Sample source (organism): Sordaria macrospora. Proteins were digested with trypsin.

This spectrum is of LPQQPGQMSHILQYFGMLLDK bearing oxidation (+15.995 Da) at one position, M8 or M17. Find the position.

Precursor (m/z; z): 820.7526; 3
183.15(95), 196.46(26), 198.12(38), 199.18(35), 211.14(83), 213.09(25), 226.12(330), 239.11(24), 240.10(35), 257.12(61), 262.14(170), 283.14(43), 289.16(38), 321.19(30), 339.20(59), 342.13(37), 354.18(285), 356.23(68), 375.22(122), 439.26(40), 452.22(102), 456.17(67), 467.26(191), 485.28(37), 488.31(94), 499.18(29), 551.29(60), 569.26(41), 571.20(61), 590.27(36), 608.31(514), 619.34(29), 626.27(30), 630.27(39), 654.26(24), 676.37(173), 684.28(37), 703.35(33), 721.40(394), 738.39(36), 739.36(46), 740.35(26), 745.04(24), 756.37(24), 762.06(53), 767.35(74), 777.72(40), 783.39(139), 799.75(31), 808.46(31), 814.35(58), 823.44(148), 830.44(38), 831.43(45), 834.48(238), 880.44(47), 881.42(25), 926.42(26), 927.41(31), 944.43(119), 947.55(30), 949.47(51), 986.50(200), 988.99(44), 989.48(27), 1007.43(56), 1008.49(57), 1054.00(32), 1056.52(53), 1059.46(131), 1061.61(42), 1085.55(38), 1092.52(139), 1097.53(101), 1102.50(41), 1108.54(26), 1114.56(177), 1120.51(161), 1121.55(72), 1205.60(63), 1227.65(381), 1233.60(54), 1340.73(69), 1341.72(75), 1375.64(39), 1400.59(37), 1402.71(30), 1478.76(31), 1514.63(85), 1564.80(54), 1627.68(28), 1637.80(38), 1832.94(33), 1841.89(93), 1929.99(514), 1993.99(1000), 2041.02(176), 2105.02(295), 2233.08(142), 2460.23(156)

The ion evidence from y8 at 986.50, y9 at 1114.56 and y10 at 1227.65 matches a modified M8 and not a modification on M17. The residue carrying it is M8: LPQQPGQM[Oxidation]SHILQYFGMLLDK.

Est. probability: 99%
What each peak is: 262.14 y2, 375.22 y3, 488.31 y4, 619.34 y5, 676.37 y6, 823.44 y7, 986.50 y8, 1114.56 y9, 1227.65 y10, 1340.73 y11, 1564.80 y13, 1993.99 y17, 211.14 b2, 339.20 b3, 467.26 b4, 1120.51 b10, 1233.60 b11, 1637.80 b14, 1841.89 b16, 1097.53 y9-NH3, 1832.94 y16-CH4SO, 1929.99 y17-CH4SO, 988.99 y17-NH3²⁺, 2105.02 y18-NH3, 2233.08 y19-NH3, 321.19 b3-H2O, 1056.52 b10-CH4SO, 1102.50 b10-H2O, 183.15 a2, 439.26 a4, 1092.52 a10, 1205.60 a11, 2460.23 parent, 198.12 internal PQ-CO, 226.12 internal PQ, 257.12 internal QQ, 283.14 internal QPG, 354.18 internal PQQ, 654.26 internal PGQM[Oxidation]SH